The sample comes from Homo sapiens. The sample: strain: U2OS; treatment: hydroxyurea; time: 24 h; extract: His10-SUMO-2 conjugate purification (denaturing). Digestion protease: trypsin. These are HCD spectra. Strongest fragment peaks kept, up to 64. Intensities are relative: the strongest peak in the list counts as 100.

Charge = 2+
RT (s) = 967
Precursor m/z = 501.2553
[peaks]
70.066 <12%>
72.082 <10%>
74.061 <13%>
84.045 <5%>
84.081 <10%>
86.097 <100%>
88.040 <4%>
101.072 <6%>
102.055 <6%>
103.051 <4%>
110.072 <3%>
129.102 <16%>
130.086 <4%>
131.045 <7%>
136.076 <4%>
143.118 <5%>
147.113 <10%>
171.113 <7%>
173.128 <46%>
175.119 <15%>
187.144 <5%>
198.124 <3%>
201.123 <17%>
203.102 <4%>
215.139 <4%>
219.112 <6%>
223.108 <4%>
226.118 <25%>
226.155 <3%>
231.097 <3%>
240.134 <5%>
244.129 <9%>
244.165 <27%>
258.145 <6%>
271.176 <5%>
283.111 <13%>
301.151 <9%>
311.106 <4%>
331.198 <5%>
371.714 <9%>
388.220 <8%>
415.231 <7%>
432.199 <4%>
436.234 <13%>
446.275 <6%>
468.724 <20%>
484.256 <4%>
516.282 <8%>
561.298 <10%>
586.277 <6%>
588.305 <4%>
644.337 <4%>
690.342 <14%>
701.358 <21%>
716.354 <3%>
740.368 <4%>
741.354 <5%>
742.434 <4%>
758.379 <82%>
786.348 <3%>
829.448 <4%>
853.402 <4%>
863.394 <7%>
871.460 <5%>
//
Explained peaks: 70.066 immonium P, 84.045 immonium Q-NH3, 84.081 immonium K-NH3, 86.097 immonium L/I, 101.072 immonium Q, 103.051 a(1), 129.102 y(1)-H2O, 130.086 y(1)-NH3, 131.045 b(1), 143.118 internal LG-CO, 147.113 y(1), 171.113 internal LG, 226.118 b(2)-H2O, 226.155 y(2)-H2O, 244.129 b(2), 244.165 y(2), 301.151 b(3), 331.198 y(3), 388.220 y(4), 436.234 y(9)++, 516.282 y(5), 644.337 y(6), 701.358 y(7), 740.368 y(8)-H2O, 741.354 y(8)-NH3, 758.379 y(8), 871.460 y(9)
Best hit: (carb)-SLGGQQGSPK 0.99
Modifications: carbamylation on the N-terminus; Elemental formula: C40H68N14O16; Precursor error: +2.3 ppm; Backbone bonds with an ion: 9 of 9; From protein: IQ motif and SEC7 domain-containing protein 1 (IQSEC1, Q6DN90); Residues: 410-419; Stretches of unproven order: none